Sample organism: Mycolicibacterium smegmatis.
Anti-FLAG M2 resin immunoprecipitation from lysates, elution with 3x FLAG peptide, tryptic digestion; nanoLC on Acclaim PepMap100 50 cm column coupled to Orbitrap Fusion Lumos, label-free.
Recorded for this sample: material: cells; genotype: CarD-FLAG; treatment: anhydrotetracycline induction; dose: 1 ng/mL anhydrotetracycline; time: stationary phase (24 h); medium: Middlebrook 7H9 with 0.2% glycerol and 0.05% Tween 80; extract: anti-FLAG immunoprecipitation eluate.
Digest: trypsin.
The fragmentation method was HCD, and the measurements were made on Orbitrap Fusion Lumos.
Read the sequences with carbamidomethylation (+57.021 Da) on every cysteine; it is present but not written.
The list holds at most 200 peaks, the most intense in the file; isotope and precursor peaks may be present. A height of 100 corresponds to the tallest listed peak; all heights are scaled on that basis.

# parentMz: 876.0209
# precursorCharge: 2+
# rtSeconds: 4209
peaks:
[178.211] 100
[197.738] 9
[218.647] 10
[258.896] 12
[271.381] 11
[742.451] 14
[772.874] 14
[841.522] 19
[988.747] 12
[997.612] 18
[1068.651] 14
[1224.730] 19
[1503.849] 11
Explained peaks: y8 = 742.451; y9 = 841.522; y11 = 997.612; y12 = 1068.651; y14 = 1224.730
Peptide: WVGLAGVAGVVAGGVLVAR
P(correct): 0.90
Alternatives: -
Modified residues: none
Elemental formula: C81H135N23O20
Calculated monoisotopic mass: 1750.0254 Da
Share of listed intensity explained: 32%
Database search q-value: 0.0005
Taxon: Mycolicibacterium smegmatis